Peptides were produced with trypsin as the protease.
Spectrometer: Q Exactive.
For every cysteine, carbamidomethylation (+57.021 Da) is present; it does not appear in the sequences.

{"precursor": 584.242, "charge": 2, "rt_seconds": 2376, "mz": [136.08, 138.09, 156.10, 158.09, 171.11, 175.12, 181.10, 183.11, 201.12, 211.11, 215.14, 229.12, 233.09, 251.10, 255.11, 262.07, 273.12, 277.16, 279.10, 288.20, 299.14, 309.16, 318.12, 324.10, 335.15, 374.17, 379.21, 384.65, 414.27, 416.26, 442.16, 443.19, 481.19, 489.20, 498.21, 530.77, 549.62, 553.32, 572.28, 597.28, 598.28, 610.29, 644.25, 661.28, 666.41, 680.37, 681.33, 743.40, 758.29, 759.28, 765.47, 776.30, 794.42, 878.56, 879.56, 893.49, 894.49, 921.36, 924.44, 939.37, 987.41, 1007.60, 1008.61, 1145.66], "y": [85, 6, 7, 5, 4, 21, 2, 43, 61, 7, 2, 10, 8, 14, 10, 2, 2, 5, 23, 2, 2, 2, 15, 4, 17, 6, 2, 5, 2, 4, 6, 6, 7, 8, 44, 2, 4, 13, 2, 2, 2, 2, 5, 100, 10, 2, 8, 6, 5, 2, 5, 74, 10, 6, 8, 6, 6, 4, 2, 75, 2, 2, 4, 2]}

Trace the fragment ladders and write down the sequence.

With a charge of 2+, the precursor at m/z 584.242 amounts to 1166.469 Da as a neutral molecule.

y series, reading in from the C-terminus, initial value water plus a proton (19.018):
y1 175.12: +156.10 = R
y2 335.15: +160.03 = C(+57.02)
y3 498.21: +163.06 = Y
y4 661.28: +163.07 = Y
y5 776.30: +115.02 = D
y6 939.37: +163.07 = Y
From the last y ion to the intact peptide (MH+): 228.11 = a gap that could be D + L/I, or E + V, or M + P

Putting the steps together: (228.11 Da)YDYYCR. This is not a full sequence.

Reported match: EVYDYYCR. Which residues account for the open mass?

Gap 228.11 -> EV (228.111)
Peptide mass: 1166.470 Da (calculated).

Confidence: very strong
Identified fragments: immonium Y at 136.08 | y1-NH3+ at 158.09 | y1+ at 175.12 | a2+ at 201.12 | b2-H2O+ at 211.11 | b2+ at 229.12 | int YD-CO at 251.10 | int YD at 279.10 | y2-NH3+ at 318.12 | int YC at 324.10 | y2+ at 335.15 | b3-H2O+ at 374.17 | int YDY at 442.16 | y3-NH3+ at 481.19 | b4-H2O+ at 489.20 | y3+ at 498.21 | y4-NH3+ at 644.25 | y4+ at 661.28 | y5-H2O+ at 758.29 | y5-NH3+ at 759.28 | y5+ at 776.30 | y6-H2O+ at 921.36 | y6+ at 939.37
Likely interfering peptide: TPGAM[+15.9949]EHELVLHQLR/3 at m/z 582.97, with y2+ at 288.20 | y3+ at 416.26 | y4+ at 553.32 | y5+ at 666.41 | y6+ at 765.47 | y7+ at 878.56 | y8+ at 1007.60